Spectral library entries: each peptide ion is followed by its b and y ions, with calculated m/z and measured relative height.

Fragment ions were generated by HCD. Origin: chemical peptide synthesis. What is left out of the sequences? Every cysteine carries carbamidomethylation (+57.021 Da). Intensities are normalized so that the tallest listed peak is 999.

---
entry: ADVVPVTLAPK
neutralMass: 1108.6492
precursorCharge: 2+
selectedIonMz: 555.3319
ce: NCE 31
peaks:
  147.113: 152  # y1
  187.071: 150  # b2
  244.166: 306  # y2
  286.140: 999  # b3
  314.705: 10  # y6++
  315.203: 116  # y3
  363.231: 207  # y7++
  385.208: 105  # b4
  412.766: 30  # y8++
  428.287: 38  # y4
  529.334: 77  # y5
  628.403: 27  # y6
  725.456: 991  # y7
  824.524: 92  # y8
  923.592: 24  # y9
  1038.619: 16  # y10

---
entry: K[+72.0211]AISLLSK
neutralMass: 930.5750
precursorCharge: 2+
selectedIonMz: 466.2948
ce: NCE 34
peaks:
  147.113: 508  # y1
  234.145: 895  # y2
  272.160: 819  # b2
  347.229: 525  # y3
  385.245: 614  # b3
  460.313: 178  # y4
  472.277: 151  # b4
  547.345: 685  # y5
  585.361: 94  # b5
  660.429: 999  # y6
  731.466: 786  # y7

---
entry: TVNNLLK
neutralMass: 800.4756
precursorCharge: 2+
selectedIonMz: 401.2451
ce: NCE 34
peaks:
  147.113: 999  # y1
  201.123: 719  # b2
  244.166: 200  # y4++
  260.197: 667  # y2
  315.166: 171  # b3
  373.281: 161  # y3
  429.209: 107  # b4
  487.324: 134  # y4
  601.367: 641  # y5
  700.435: 124  # y6

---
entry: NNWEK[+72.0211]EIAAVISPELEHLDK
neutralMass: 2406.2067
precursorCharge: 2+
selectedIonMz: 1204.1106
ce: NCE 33
peaks:
  147.113: 94  # y1
  229.093: 705  # b2
  262.140: 127  # y2
  375.224: 120  # y3
  415.172: 537  # b3
  512.283: 622  # y4
  544.215: 416  # b4
  641.325: 327  # y5
  744.331: 280  # b5
  754.409: 274  # y6
  873.374: 287  # b6
  883.452: 79  # y7
  980.505: 950  # y8
  986.458: 123  # b7
  1057.495: 121  # b8
  1067.537: 999  # y9
  1128.532: 64  # b9
  1180.621: 755  # y10
  1279.689: 481  # y11
  1350.726: 603  # y12
  1421.763: 874  # y13
  1534.848: 297  # y14
  1663.890: 264  # y15
  1864.006: 109  # y16

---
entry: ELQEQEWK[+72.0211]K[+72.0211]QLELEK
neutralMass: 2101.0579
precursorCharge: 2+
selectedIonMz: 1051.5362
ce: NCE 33
peaks:
  147.113: 464  # y1
  243.134: 999  # b2
  371.193: 154  # b3
  389.239: 216  # y3
  518.282: 344  # y4
  631.366: 270  # y5
  759.425: 278  # y6
  959.541: 496  # y7
  1143.532: 167  # b8
  1159.657: 271  # y8
  1345.736: 305  # y9

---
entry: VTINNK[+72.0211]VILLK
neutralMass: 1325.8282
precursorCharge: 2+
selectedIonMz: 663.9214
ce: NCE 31
peaks:
  147.113: 668  # y1
  201.123: 999  # b2
  260.197: 229  # y2
  314.207: 17  # b3
  371.708: 4  # b6++
  373.281: 234  # y3
  428.250: 48  # b4
  450.300: 33  # y7++
  486.365: 155  # y4
  507.321: 105  # y8++
  542.293: 67  # b5
  563.863: 51  # y9++
  585.433: 80  # y5
  614.387: 41  # y10++
  742.409: 56  # b6
  785.549: 108  # y6
  841.478: 46  # b7
  899.592: 119  # y7
  1013.635: 466  # y8
  1126.719: 244  # y9
  1227.767: 43  # y10